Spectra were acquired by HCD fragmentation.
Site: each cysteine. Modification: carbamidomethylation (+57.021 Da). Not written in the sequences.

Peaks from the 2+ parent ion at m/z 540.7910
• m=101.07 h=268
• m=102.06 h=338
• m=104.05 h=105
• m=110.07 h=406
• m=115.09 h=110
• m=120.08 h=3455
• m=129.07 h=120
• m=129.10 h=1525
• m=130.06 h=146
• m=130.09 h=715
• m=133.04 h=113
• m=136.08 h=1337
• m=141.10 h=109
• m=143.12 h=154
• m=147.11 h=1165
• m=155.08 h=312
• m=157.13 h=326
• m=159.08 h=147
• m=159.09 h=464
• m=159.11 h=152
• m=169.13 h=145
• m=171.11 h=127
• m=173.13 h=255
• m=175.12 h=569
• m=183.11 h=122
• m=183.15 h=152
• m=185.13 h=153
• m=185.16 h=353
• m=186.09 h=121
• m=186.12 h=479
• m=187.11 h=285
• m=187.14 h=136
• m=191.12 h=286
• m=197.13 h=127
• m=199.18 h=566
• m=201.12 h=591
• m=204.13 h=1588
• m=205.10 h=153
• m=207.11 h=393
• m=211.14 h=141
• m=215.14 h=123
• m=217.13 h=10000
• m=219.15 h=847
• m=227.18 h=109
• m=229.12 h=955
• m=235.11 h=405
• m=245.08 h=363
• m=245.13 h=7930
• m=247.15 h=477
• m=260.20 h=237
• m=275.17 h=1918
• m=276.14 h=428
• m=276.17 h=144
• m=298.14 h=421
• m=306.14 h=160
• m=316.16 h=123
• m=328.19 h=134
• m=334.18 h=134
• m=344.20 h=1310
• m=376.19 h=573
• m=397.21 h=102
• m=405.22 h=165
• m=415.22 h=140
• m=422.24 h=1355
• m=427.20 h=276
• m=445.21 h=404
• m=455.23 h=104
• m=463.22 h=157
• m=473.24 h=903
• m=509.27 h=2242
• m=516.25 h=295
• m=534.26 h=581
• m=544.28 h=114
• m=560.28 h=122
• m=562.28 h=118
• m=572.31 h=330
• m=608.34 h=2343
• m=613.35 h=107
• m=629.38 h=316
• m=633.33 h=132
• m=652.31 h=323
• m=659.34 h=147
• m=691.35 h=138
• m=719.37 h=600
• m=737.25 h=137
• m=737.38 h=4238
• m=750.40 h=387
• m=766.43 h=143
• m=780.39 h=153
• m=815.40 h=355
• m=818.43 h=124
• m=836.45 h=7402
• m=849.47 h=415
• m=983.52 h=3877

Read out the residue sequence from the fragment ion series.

Precursor at m/z 540.7910 and 2+, hence neutral mass 1079.567 Da.

y ions: C-terminus first, starting mass water plus a proton (19.018):
y1 147.11: +128.09 = K
y2 204.13: +57.02 = G
y3 275.17: +71.04 = A
y4 422.24: +147.07 = F
y5 509.27: +87.03 = S
y6 608.34: +99.07 = V
y7 737.38: +129.04 = E
y8 836.45: +99.07 = V
y9 983.52: +147.07 = F
What remains between the final y ion and the whole peptide (MH+)? 97.05 = P

b ions, from the N-terminus, starting at a proton (1.007):
b2 245.13: +244.12 = possibly F + P, or L/I + M
b3 344.20: +99.07 = V
b4 473.24: +129.04 = E
b5 572.31: +99.07 = V
b6 659.34: +87.03 = S

Spectrum assigned to PFVEVSFAGK (calc. 1079.565 Da).

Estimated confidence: 0.99
Interpreted peaks: a2 217.13, b2 245.13, y8 836.45, y7 737.38, y9 983.52, F immonium 120.08, y6 608.34, y5 509.27, y3 275.17, y2 204.13, y1-18 129.10, y4 422.24, b3 344.20, y1 147.11, int VE 229.12, b4 473.24, int FV-28 219.15, y1-17 130.09, y7-18 719.37, int VE-28 201.12, int FVE 376.19, y2-18 186.12, int FV 247.15, int FAG 276.14, int SF 235.11, int SF-28 207.11, E immonium 102.06, b5 572.31, y2-17 187.11, int AG-28 101.07, y4-17 405.22, int SFA 306.14, b6 659.34, int VEVS 415.22, int VEV 328.19, int VSF 334.18, y8-18 818.43, int AG 129.07, b4-18 455.23